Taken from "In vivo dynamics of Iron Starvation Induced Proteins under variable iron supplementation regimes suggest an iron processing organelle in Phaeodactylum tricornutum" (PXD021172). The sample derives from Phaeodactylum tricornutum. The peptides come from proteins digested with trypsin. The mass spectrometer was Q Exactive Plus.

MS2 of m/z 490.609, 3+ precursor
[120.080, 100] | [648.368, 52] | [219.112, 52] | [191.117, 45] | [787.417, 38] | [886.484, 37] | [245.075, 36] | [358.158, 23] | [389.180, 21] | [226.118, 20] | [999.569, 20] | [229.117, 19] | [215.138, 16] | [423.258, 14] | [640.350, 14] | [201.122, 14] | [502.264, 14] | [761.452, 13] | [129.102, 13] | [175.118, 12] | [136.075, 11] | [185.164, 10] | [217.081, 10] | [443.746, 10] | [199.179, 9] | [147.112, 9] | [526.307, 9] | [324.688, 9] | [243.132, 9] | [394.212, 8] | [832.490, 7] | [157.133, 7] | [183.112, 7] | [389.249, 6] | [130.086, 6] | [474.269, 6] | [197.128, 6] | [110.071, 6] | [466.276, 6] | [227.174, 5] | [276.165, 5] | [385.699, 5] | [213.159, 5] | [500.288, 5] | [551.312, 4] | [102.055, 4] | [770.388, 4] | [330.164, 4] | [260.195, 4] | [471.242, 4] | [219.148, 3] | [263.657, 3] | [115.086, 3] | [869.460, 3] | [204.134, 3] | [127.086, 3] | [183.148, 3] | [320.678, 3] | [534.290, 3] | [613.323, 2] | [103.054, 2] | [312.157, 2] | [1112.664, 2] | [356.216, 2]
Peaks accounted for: imm E at 102.055, imm H at 110.071, imm F at 120.080, y1 at 175.118, internal IV-CO at 185.164, internal LT-H2O at 197.128, internal II-CO at 199.179, a2 at 201.122, internal IV at 213.159, internal LT at 215.138, internal DE-CO at 217.081, internal II at 227.174, b2 at 229.117, internal EI at 243.132, internal DE at 245.075, y4++ at 263.657, y2 at 276.165, y5++ at 320.678, a3 at 330.164, internal EII at 356.216, b3 at 358.158, y6-NH3++ at 385.699, y3 at 389.249, y6++ at 394.212, y7++ at 443.746, b4 at 471.242, internal IVFN at 474.269, y8++ at 500.288, y4 at 526.307, y5 at 640.350, y6-NH3 at 770.388, y6 at 787.417, y7-NH3 at 869.460, y7 at 886.484, y8 at 999.569
Proposed peptides: {"IDEIIVFNHLTR": "99%"}
Mods: none
Chemical formula: C67H108N18O19
Theoretical neutral mass: 1468.8038 Da
Cleavages seen: 10 of 11
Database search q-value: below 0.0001
Taxon: Phaeodactylum tricornutum
Neutral mass: 1468.805 Da
Residues the ladder does not order: I1-D2
Likely interfering peptide: FALPQYLK (2+), giving y1 at 147.112, b2 at 219.112, y2 at 260.195, y3 at 423.258, y4 at 551.312, y5 at 648.368, y6 at 761.452, y7 at 832.490